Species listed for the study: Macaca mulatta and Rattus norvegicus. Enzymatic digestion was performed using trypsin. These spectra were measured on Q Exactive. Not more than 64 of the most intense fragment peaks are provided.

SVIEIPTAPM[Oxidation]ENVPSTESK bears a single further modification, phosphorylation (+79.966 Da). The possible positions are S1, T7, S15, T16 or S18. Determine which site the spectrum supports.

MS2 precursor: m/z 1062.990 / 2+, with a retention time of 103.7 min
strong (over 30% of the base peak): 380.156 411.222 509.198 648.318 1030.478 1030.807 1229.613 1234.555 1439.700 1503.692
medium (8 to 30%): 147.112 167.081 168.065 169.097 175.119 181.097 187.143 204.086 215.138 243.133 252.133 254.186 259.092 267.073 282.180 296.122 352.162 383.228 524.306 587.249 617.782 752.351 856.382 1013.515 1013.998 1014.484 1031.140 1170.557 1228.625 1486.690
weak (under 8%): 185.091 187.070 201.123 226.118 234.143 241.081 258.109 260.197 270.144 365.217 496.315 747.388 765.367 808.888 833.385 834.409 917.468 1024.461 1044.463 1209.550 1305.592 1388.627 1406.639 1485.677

b3 at 380.156, b4 at 509.198 and y14 at 1503.692: consistent with S1, not with T7. The modification must be on S1, not on S15, to fit y6 at 648.318, y11 at 1234.555 and y14 at 1503.692. The fragment evidence, y6 at 648.318, y11 at 1234.555 and y14 at 1503.692, agrees with S1 but not with T16. Assigned site S1: S[Phospho]VIEIPTAPM[Oxidation]ENVPSTESK.

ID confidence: firm
Explained peaks: 1503.692 is y14; 411.222 is b4-H3PO4; 648.318 is y6; 1439.700 is y14-CH4SO; 1234.555 is y11; 380.156 is b3; 509.198 is b4; 524.306 is b5-H3PO4; 1170.557 is y11-CH4SO; 282.180 is b3-H3PO4; 243.133 is internal IE; 215.138 is internal IE-CO; 617.782 is y11++; 352.162 is a3; 752.351 is y14++; 383.228 is internal IPTA; 1013.998 is parent-H3PO4++; 252.133 is internal PTA-H2O; 587.249 is internal PM[Oxidation]ENV; 169.097 is b2-H3PO4; 167.081 is internal PS-H2O; 267.073 is b2; 147.112 is y1; 270.144 is internal PTA; 747.388 is y7; 1406.639 is y13; 185.091 is internal PS; 1485.677 is y14-H2O; 1305.592 is y12; 234.143 is y2; 808.888 is y15++; 1388.627 is y13-H2O